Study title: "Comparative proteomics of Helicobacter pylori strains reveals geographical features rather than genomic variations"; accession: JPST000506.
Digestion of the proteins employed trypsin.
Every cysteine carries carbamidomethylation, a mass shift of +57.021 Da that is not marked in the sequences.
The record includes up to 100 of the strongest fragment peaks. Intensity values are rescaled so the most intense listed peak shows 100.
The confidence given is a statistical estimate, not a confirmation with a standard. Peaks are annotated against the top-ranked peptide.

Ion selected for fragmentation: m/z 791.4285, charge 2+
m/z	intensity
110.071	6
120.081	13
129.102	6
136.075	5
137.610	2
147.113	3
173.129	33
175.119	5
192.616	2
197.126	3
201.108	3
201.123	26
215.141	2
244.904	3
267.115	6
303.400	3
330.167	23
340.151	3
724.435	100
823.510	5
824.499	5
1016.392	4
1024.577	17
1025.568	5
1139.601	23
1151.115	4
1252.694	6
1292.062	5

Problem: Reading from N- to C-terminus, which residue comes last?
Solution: Arginine (R)

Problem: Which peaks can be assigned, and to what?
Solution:
a2: 173.129
y1: 175.119
int(VP): 197.126
b2: 201.123
b3: 330.167
y6: 724.435
y7: 823.510
y9: 1024.577
y10: 1139.601
y11: 1252.694

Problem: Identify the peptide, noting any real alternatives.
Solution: SIEIDSNVPPEILR (prob. 99%)

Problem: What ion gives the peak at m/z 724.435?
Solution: That's y6 at m/z 724.435, in other words the last 6 residues (PPEILR), charge 1+.

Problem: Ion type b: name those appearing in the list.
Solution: b2 and b3.

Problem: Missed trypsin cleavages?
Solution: None.